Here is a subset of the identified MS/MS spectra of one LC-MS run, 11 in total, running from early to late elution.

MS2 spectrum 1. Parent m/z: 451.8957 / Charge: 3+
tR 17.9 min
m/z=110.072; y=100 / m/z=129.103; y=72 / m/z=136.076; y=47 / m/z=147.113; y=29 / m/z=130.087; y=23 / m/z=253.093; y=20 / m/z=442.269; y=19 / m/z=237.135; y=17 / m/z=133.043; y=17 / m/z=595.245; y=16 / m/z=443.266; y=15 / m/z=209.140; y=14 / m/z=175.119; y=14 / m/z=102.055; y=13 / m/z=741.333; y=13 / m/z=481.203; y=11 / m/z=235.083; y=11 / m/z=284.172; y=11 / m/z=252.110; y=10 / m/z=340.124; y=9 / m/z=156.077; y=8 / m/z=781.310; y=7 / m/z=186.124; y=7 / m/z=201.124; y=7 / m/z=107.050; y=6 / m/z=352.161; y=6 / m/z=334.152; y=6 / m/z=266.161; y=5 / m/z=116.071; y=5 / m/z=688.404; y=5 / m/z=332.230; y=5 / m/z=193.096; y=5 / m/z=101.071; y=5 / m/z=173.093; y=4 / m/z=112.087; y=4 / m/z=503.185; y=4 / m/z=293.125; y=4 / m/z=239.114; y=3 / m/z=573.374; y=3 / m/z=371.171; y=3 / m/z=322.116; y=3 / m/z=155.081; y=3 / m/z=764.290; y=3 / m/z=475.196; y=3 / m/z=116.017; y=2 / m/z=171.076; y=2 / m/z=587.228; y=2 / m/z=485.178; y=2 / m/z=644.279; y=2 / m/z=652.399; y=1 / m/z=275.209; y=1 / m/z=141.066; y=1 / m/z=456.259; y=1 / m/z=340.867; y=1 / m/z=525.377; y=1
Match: HVDENADIQGKK (99%)
Molecular formula: C56H92N18O21 | Theoretical neutral mass: 1352.6684 Da | Intensity explained: 58% | Cleavages seen: 9 of 11 | Residues the ladder does not order: H1-V2, I8-Q9
Labelled peaks: immonium Q = 101.071, immonium E = 102.055, immonium H = 110.072, y1-H2O+ = 129.103, y1-NH3+ = 130.087, y1+ = 147.113, int(GK) = 186.124, a2+ = 209.140, b2+ = 237.135, y2+ = 275.209, y3+ = 332.230, b3-H2O+ = 334.152, b3+ = 352.161, y4-NH3+ = 443.266, b4+ = 481.203, y5+ = 573.374, b5+ = 595.245, y6+ = 688.404, b7-NH3+ = 764.290, b7+ = 781.310

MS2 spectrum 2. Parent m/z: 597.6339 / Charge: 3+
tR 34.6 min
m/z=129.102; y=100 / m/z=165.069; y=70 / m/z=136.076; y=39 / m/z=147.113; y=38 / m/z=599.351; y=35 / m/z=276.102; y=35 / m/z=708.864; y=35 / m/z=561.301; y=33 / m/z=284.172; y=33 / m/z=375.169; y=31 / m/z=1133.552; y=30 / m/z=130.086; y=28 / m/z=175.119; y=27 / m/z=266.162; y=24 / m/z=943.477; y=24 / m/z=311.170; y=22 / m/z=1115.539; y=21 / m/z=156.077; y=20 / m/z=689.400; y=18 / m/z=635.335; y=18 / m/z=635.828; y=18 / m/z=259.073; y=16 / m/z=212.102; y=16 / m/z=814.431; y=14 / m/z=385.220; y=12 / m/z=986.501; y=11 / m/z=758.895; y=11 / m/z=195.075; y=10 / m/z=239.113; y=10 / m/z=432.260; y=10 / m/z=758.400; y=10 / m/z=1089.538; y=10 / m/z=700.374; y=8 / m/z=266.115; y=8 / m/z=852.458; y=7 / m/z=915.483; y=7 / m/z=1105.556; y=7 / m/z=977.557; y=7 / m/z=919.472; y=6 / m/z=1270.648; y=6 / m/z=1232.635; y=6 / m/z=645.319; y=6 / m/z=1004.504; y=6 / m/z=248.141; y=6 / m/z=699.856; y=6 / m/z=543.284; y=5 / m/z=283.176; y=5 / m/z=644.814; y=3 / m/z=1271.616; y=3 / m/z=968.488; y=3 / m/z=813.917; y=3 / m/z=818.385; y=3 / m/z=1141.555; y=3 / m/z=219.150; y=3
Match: M(+15.99)QVFGVENRDTLTHK (98%)
Molecular formula: C76H123N23O25S | Theoretical neutral mass: 1789.8781 Da | Intensity explained: 50% | Cleavages seen: 7 of 14 | Residues the ladder does not order: M1-Q2, G5-D10, T11-L12
Labelled peaks: y1-H2O+ = 129.102, y1-NH3+ = 130.086, y1+ = 147.113, b2-CH4SO+ = 212.102, b2-NH3+ = 259.073, y2-H2O+ = 266.162, b2+ = 276.102, y2+ = 284.172, b3-CH4SO+ = 311.170, b3+ = 375.169, y3+ = 385.220, y5+ = 599.351, y11++ = 635.335, y12-H2O++ = 699.856, y12++ = 708.864, y13++ = 758.400, y13++ isotope = 758.895, y14-NH3++ = 813.917

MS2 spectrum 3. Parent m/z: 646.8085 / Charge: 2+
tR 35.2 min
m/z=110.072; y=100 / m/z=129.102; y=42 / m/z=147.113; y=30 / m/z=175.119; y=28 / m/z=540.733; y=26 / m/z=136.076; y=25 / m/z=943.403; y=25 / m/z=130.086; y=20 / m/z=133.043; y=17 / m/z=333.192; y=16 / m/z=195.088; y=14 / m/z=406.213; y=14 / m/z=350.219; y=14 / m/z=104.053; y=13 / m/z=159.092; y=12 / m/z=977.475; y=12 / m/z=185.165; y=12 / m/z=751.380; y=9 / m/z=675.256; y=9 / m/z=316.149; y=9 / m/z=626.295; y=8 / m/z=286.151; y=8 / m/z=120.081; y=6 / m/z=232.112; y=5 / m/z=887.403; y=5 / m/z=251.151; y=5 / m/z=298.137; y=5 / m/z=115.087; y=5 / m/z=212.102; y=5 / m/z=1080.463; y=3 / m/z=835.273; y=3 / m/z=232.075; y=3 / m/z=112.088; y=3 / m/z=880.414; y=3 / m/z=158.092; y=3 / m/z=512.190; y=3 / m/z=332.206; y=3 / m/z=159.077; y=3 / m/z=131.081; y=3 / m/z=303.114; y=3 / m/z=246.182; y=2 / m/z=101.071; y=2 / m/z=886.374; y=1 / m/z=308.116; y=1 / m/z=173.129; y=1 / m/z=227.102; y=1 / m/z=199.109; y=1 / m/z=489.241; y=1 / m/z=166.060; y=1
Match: VLHGMEGYC(+57.02)VK (99%)
Molecular formula: C56H89N15O16S2 | Theoretical neutral mass: 1291.6053 Da | Intensity explained: 70% | Cleavages seen: 7 of 10 | Residues the ladder does not order: V1-L2, M5-E6, G7-Y8
Labelled peaks: immonium M = 104.053, immonium H = 110.072, y1-H2O+ = 129.102, y1-NH3+ = 130.086, immonium C(cam) = 133.043, immonium Y = 136.076, y1+ = 147.113, a2+ = 185.165, int(HG) = 195.088, y2+ = 246.182, int(LH) = 251.151, b3-H2O+ = 332.206, b3+ = 350.219, y3+ = 406.213, y9++ = 540.733, y5+ = 626.295, y7+ = 886.374, b8+ = 887.403, y8+ = 943.403, y9+ = 1080.463

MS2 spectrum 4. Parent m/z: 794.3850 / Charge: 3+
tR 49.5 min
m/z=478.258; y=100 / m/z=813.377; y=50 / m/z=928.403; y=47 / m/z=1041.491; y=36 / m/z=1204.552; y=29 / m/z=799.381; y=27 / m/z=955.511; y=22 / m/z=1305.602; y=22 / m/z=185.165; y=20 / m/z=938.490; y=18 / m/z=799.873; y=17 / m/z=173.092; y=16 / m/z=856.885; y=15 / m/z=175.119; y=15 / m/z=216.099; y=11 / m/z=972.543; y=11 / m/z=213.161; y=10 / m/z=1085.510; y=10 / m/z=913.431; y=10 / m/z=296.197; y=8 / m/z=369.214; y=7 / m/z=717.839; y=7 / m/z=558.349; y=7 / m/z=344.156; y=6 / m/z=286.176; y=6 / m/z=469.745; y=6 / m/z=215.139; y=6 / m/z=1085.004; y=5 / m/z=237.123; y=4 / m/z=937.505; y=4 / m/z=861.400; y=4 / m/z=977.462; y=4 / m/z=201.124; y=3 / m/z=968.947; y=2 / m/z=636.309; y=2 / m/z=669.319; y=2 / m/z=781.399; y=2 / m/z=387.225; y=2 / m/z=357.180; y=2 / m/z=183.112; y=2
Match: VLSQQIDYYSNDPNADRINR (99%)
Molecular formula: C101H157N31O36 | Theoretical neutral mass: 2380.1408 Da | Intensity explained: 60% | Cleavages seen: 11 of 19 | Residues the ladder does not order: V1-L2, S10-D12, P13-D16, R17-N19
Labelled peaks: y1+ = 175.119, int(LS-H2O) = 183.112, a2+ = 185.165, int(LS) = 201.124, b2+ = 213.161, int(SQ) = 216.099, int(SQQ) = 344.156, int(QID) = 357.180, y8-NH3++ = 469.745, y8++ = 478.258, y4+ = 558.349, y11++ = 636.309, y12++ = 717.839, y13++ = 799.381, y14++ = 856.885, y15++ = 913.431, y8-H2O+ = 937.505, y8-NH3+ = 938.490, y8+ = 955.511, y16-NH3++ = 968.947, y16++ = 977.462, y17++ = 1041.491, y18++ = 1085.004, y18++ isotope = 1085.510

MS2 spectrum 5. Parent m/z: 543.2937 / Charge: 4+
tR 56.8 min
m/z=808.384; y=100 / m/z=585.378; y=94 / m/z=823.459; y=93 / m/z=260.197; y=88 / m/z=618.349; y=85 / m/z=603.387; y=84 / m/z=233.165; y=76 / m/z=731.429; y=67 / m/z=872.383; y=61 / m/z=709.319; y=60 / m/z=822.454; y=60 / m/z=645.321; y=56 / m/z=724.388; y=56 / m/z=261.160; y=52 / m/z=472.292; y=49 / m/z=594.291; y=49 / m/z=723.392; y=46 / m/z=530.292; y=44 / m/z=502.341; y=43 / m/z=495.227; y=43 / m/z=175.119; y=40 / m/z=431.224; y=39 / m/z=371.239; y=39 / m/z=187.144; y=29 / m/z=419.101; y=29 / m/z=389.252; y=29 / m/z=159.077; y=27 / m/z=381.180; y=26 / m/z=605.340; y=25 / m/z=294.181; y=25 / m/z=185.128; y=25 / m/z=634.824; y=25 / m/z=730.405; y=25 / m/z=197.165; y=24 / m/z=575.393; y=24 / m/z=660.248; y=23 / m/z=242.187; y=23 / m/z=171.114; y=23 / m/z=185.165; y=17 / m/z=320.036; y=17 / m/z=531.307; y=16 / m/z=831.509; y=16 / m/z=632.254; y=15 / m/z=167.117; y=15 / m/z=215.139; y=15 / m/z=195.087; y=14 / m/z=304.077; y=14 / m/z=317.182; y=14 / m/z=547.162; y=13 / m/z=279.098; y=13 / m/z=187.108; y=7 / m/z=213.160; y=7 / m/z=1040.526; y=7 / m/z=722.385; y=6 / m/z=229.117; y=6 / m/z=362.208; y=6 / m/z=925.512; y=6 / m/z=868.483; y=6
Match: KLFLTIDANNDGHLSAAELK (99%)
Molecular formula: C96H156N26O31 | Theoretical neutral mass: 2169.1430 Da | Intensity explained: 32% | Cleavages seen: 13 of 19 | Residues the ladder does not order: K1-L2, I6-D7, A16-E18, L19-K20
Labelled peaks: b2+ = 242.187, y2+ = 260.197, int(FLT) = 362.208, b3-H2O+ = 371.239, b3+ = 389.252, b4+ = 502.341, y5+ = 531.307, a5+ = 575.393, b5-H2O+ = 585.378, b5+ = 603.387, y6+ = 618.349, y12++ = 634.824, y7+ = 731.429, b7+ = 831.509, y8+ = 868.483, y9+ = 925.512, y10+ = 1040.526

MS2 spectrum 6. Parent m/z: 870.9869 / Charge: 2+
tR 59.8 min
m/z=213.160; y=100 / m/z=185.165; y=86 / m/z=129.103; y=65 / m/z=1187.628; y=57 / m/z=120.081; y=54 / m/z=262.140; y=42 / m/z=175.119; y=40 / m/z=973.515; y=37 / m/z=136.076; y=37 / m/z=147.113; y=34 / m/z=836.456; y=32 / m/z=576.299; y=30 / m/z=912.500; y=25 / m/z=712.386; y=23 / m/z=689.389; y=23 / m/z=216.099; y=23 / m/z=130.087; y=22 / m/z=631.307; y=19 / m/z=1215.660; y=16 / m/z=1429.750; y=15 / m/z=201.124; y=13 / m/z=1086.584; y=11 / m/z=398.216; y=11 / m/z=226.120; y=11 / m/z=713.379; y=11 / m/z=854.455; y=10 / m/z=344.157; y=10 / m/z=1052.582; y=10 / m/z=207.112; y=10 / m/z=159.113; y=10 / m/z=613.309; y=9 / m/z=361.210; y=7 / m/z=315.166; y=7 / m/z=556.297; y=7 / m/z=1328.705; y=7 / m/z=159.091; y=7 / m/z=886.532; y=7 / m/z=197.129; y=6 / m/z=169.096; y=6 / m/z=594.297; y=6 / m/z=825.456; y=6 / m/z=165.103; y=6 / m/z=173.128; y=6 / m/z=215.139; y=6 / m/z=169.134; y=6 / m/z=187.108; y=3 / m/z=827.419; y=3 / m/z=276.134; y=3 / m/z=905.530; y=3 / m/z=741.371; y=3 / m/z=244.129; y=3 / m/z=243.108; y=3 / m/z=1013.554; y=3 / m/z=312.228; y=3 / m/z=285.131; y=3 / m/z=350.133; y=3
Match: VLVTNQLHFLSQVDK (99%)
Molecular formula: C79H129N21O23 | Theoretical neutral mass: 1739.9570 Da | Intensity explained: 63% | Cleavages seen: 11 of 14 | Residues the ladder does not order: V1-L2, N5-Q6, S11-Q12
Labelled peaks: immonium F = 120.081, y1-H2O+ = 129.103, y1-NH3+ = 130.087, y1+ = 147.113, int(VT-CO) = 173.128, a2+ = 185.165, int(VT) = 201.124, b2+ = 213.160, int(TN) = 216.099, int(NQ) = 243.108, y2-H2O+ = 244.129, y2+ = 262.140, b3+ = 312.228, int(VTN) = 315.166, int(TNQ) = 344.157, y3+ = 361.210, y5+ = 576.299, y6+ = 689.389, y7+ = 836.456, b8+ = 905.530, y8+ = 973.515, b9+ = 1052.582, y9+ = 1086.584, y11+ = 1328.705, y12+ = 1429.750

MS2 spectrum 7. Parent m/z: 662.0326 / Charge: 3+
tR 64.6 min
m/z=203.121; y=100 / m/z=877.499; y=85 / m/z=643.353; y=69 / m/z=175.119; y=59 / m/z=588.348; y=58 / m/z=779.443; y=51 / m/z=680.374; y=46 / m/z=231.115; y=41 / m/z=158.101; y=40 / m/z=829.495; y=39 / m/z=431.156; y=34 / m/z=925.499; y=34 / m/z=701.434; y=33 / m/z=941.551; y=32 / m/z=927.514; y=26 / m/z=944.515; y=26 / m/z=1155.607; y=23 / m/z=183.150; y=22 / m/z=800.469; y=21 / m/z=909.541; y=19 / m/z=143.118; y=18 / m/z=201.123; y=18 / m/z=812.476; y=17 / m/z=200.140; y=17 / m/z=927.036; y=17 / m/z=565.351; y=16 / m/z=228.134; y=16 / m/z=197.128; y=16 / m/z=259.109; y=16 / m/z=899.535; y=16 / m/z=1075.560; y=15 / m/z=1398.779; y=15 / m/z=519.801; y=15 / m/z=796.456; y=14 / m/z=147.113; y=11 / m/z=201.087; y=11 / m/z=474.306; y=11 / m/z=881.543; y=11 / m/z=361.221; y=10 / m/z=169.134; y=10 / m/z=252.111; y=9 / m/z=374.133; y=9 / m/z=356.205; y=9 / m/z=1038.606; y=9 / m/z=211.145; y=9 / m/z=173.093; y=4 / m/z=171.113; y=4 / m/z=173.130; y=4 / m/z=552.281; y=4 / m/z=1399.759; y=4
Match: MVAQRPLLMDQLNLVSR (99%)
Molecular formula: C85H150N26O24S2 | Theoretical neutral mass: 1983.0758 Da | Intensity explained: 57% | Cleavages seen: 12 of 16 | Residues the ladder does not order: A3-R5, P6-L7, V15-S16
Labelled peaks: int(VA-CO) = 143.118, int(VA) = 171.113, y1+ = 175.119, int(PL-CO) = 183.150, int(LN-CO) = 200.140, a2+ = 203.121, int(PL) = 211.145, int(LN) = 228.134, b2+ = 231.115, int(AQR) = 356.205, y3+ = 361.221, y4+ = 474.306, y5+ = 588.348, y6+ = 701.434, b7+ = 796.456, y7-NH3+ = 812.476, y7+ = 829.495, y15++ = 877.499, a8+ = 881.543, b8+ = 909.541, y16++ = 927.036, y8+ = 944.515, y9+ = 1075.560, b10+ = 1155.607, y12+ = 1398.779

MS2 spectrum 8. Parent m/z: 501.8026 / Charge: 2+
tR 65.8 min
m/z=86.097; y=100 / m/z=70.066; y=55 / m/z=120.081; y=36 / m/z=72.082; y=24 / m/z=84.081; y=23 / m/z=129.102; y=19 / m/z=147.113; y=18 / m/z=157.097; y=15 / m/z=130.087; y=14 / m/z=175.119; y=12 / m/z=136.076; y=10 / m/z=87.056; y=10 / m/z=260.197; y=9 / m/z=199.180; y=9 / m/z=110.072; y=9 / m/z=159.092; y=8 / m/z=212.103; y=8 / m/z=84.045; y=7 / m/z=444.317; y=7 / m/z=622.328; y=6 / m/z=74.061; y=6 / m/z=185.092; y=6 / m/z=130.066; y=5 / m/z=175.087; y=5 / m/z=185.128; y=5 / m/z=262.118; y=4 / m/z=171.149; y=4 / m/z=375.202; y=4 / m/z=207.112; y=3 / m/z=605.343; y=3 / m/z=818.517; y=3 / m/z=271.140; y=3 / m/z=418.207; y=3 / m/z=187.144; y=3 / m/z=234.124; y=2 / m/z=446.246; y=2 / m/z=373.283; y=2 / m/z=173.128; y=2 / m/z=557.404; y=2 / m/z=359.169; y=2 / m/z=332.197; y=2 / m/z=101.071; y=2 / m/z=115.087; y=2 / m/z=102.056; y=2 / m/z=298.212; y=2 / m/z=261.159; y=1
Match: SPNFIALLK (99%)
Molecular formula: C48H79N11O12 | Theoretical neutral mass: 1001.5910 Da | Intensity explained: 73% | Cleavages seen: 6 of 8 | Residues the ladder does not order: S1-P2, N3-F4
Labelled peaks: immonium P = 70.066, immonium K-NH3 = 84.081, immonium L/I = 86.097, immonium N = 87.056, immonium F = 120.081, y1-H2O+ = 129.102, y1-NH3+ = 130.087, y1+ = 147.113, a2+ = 157.097, b2+ = 185.092, int(IA) = 185.128, int(PN) = 212.103, int(NF-CO) = 234.124, y2+ = 260.197, int(FI) = 261.159, int(NF) = 262.118, a3+ = 271.140, int(IAL) = 298.212, int(FIA) = 332.197, y3+ = 373.283, int(NFI) = 375.202, y4+ = 444.317, y5+ = 557.404, y7+ = 818.517

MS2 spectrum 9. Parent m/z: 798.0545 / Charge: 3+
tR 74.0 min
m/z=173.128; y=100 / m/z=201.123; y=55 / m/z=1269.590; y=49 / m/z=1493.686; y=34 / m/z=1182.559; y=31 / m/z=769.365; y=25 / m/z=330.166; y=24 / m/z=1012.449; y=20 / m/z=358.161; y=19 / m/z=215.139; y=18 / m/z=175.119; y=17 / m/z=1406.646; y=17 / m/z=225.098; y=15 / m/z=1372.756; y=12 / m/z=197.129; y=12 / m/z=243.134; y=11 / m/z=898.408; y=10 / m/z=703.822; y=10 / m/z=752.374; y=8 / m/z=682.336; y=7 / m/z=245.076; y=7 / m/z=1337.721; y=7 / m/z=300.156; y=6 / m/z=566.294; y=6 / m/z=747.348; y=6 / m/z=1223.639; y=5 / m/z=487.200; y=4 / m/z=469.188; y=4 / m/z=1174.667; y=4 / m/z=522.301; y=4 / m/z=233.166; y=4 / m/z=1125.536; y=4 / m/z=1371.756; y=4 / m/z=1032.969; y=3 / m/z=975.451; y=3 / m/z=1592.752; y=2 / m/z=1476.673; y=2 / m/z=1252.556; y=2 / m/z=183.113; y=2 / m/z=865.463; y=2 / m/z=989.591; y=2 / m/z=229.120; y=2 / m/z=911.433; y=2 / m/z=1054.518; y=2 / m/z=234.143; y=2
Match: SLEIEDLVSHSGLNESC(+57.02)YLAR (99%)
Molecular formula: C101H162N28O37S | Theoretical neutral mass: 2391.1376 Da | Intensity explained: 86% | Cleavages seen: 15 of 20 | Residues the ladder does not order: S1-L2, E5-L7, Y18-A20
Labelled peaks: a2+ = 173.128, y1+ = 175.119, b2-H2O+ = 183.113, b2+ = 201.123, int(LE-CO) = 215.139, int(SH) = 225.098, int(DL) = 229.120, int(LE) = 243.134, int(ED) = 245.076, b3+ = 330.166, int(IED) = 358.161, int(EIED) = 487.200, y4+ = 522.301, y5+ = 682.336, y12++ = 703.822, y13++ = 747.348, y6+ = 769.365, y7+ = 898.408, y17++ = 975.451, y8+ = 1012.449, y9+ = 1125.536, y10+ = 1182.559, y11-NH3+ = 1252.556, y11+ = 1269.590, y12+ = 1406.646, y13-NH3+ = 1476.673, y13+ = 1493.686, y14+ = 1592.752

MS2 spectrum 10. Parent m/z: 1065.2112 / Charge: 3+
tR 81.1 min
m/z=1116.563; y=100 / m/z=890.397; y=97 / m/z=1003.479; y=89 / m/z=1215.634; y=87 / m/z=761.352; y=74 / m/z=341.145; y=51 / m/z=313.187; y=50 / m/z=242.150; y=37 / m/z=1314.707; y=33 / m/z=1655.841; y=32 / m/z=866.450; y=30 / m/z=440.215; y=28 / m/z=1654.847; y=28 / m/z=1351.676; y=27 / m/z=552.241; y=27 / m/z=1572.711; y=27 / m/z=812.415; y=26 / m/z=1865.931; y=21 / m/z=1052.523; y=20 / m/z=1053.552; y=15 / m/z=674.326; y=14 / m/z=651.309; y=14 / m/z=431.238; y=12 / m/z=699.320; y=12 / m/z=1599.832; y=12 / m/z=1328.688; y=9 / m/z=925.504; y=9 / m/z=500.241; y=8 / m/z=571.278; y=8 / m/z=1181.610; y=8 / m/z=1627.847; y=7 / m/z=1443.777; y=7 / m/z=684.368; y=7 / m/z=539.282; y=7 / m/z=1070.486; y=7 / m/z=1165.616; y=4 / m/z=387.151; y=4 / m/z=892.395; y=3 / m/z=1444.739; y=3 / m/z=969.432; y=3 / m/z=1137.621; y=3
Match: IQAIQEELQQFPNPNEVVLLESNEQQR (99%)
Molecular formula: C138H221N39O48 | Theoretical neutral mass: 3192.6051 Da | Intensity explained: 82% | Cleavages seen: 16 of 26 | Residues the ladder does not order: I1-Q2, I4-E7, P12-N13, P14-E16, N23-E24, Q25-R27
Labelled peaks: b2+ = 242.150, b3+ = 313.187, int(PNE) = 341.145, int(QEE) = 387.151, y3+ = 431.238, int(PNEV) = 440.215, int(PNEVV) = 539.282, int(PNPNE) = 552.241, int(PNPNEV) = 651.309, y5+ = 674.326, y6+ = 761.352, b7+ = 812.415, y7+ = 890.397, b8+ = 925.504, y8+ = 1003.479, b9+ = 1053.552, y9+ = 1116.563, b10+ = 1181.610, y10+ = 1215.634, y11+ = 1314.707, b11+ = 1328.688, y14+ = 1654.847, y14+ isotope = 1655.841, y16+ = 1865.931

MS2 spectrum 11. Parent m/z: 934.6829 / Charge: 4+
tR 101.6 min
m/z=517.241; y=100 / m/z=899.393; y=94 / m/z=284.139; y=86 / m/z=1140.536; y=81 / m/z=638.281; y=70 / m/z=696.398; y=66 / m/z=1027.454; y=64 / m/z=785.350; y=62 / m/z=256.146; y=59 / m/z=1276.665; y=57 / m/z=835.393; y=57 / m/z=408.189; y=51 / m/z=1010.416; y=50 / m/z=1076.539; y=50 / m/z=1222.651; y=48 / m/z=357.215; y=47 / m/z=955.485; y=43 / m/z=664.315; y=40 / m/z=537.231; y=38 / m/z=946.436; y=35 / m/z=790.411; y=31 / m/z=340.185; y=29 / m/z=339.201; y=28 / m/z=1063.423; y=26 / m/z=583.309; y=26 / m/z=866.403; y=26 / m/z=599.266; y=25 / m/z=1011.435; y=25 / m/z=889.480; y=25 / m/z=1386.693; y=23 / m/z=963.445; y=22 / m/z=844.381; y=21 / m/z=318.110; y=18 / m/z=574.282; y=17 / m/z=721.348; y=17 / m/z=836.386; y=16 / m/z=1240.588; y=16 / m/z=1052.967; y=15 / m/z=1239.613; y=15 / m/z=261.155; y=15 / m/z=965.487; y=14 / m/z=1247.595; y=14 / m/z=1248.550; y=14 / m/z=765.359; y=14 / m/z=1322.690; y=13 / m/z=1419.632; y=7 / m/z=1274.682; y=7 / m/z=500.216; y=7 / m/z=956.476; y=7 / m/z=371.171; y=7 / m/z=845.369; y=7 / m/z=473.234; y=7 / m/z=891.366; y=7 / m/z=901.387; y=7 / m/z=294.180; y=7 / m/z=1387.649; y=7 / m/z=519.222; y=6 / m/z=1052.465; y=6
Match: DKLPEIGSDYEGDANTVMDAVEFVLQNFTEM(+15.99)NK (99%)
Molecular formula: C161H247N39O59S2 | Theoretical neutral mass: 3734.6968 Da | Intensity explained: 59% | Cleavages seen: 16 of 32 | Residues the ladder does not order: D1-L3, P4-E5, G7-D9, Y10-E11, G12-D13, A14-E22, N32-K33
Labelled peaks: y2+ = 261.155, int(MDA) = 318.110, b3-H2O+ = 339.201, b3-NH3+ = 340.185, b3+ = 357.215, y3+ = 408.189, y4-CH4SO+ = 473.234, y4-H2O+ = 519.222, y4+ = 537.231, y5-CH4SO+ = 574.282, b5+ = 583.309, int(PEIGSD) = 599.266, y5+ = 638.281, b6+ = 696.398, y6-CH4SO+ = 721.348, y6+ = 785.350, y7-CH4SO+ = 835.393, b16-H2O++ = 844.381, y7+ = 899.393, b9+ = 955.485, y8-NH3+ = 1010.416, y8+ = 1027.454, b20-H2O++ = 1052.465, b20-NH3++ = 1052.967, y9-CH4SO+ = 1076.539, y9+ = 1140.536, y10+ = 1239.613, b11+ = 1247.595, y11+ = 1386.693, b13+ = 1419.632

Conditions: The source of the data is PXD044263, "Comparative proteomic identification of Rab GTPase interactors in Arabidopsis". This one is from Arabidopsis thaliana. Liquid-grown seedling roots treated with NAA; DTSSP crosslinking, microsome solubilisation in CHAPS, anti-GFP magnetic bead co-IP; short SDS-PAGE, in-gel trypsin digestion; C18 nanoLC 60 min gradient, Q Exactive HF, top-12 HCD. Sample conditions: strain: Col-0; material: roots; treatment: naphthyl acetic acid; dose: 5 µM; time: 3 days after treatment (17 days growth); medium: 0.3x Murashige and Skoog, 1% sucrose, liquid; extract: anti-GFP co-immunoprecipitation of crosslinked microsomes. Enzyme used for proteolysis: trypsin.